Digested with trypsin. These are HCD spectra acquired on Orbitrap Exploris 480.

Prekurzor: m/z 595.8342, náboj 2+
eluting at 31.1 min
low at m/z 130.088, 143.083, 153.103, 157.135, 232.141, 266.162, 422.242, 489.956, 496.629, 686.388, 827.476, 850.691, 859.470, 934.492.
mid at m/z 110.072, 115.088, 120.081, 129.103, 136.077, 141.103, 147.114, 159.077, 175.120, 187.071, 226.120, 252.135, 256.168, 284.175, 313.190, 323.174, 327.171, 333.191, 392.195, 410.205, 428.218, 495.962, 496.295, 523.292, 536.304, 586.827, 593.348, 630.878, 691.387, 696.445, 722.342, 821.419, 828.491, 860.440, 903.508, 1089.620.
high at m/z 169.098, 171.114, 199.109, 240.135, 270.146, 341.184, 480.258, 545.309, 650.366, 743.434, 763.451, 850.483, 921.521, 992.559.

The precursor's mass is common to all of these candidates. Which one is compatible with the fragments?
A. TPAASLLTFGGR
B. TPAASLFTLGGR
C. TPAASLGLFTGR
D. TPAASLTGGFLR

Answer: C
Compare the matched b and y ions: 13 for A, 13 for B, 16 for C and 12 for D.

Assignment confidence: 0.99
Peak assignments: y1 175.12, y2 232.14, y3 333.19, y4 480.26, y5 593.35, y6 650.37, y7 763.45, y8 850.48, y9 921.52, y10 992.56, y11 1089.62, y11^2 545.31, b2 199.11, b3 270.15, b4 341.18, b5 428.22, y9-H2O 903.51, y11-H2O^2 536.30, b3-H2O 252.14, b4-H2O 323.17, b5-H2O 410.21, b6-H2O 523.29, a2 171.11, a4 313.19, precursor-H2O^2 586.83, int AA-CO 115.09, int PA-CO 141.10, int AA 143.08, int AS 159.08, int PA 169.10, int PAA 240.14, int PAAS 327.17, immonium F 120.08